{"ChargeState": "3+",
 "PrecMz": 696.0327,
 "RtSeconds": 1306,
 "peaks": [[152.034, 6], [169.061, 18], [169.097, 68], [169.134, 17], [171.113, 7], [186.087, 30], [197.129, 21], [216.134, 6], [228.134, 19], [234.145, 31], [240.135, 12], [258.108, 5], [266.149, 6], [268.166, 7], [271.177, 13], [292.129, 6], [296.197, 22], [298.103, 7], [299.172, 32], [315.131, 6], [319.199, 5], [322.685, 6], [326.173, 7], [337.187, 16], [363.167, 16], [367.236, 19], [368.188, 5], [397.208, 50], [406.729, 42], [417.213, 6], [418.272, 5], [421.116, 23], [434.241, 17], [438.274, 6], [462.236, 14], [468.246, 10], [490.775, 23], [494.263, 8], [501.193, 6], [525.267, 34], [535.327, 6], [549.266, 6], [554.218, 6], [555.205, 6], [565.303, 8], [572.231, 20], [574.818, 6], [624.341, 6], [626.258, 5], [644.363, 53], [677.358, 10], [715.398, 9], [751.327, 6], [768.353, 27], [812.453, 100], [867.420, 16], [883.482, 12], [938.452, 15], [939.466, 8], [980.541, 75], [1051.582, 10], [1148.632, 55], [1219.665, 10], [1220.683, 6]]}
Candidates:
* GQEDAAPVVAPAPAPAPEVATK [almost certain]
Chemical formula: C92H148N24O31; Monoisotopic mass: 2085.0742 Da; Bonds covered: 14 of 21; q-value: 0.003; Neutral mass: 2085.076 Da; Cleavage: one end was not made by the enzyme
Ions assigned: 169.061 = b2-NH3, 169.097 = int AP, 169.134 = int PV-CO, 171.113 = int VA, 186.087 = b2, 197.129 = int PV, 240.135 = int AAP, 258.108 = int QE, 266.149 = int PAP, 268.166 = int APV, 296.197 = int PVV, 298.103 = b3-NH3, 315.131 = b3, 319.199 = y3, 322.685 = y6++, 326.173 = int PEV, 337.187 = int APAP, 367.236 = int APVV, 397.208 = int APEV, 406.729 = y8++, 434.241 = int PAPAP, 490.775 = y10++, 494.263 = int PAPEV, 501.193 = b5, 535.327 = int PVVAPA, 554.218 = b6-H2O, 555.205 = b6-NH3, 572.231 = b6, 574.818 = y12++, 644.363 = y6, 715.398 = y7, 751.327 = b8-NH3, 768.353 = b8, 812.453 = y8, 867.420 = b9, 883.482 = y9, 938.452 = b10, 980.541 = y10, 1051.582 = y11, 1148.632 = y12, 1219.665 = y13

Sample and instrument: Peptides were generated by digestion with trypsin. MS instrument: Orbitrap Exploris 240 | fragmentation: HCD.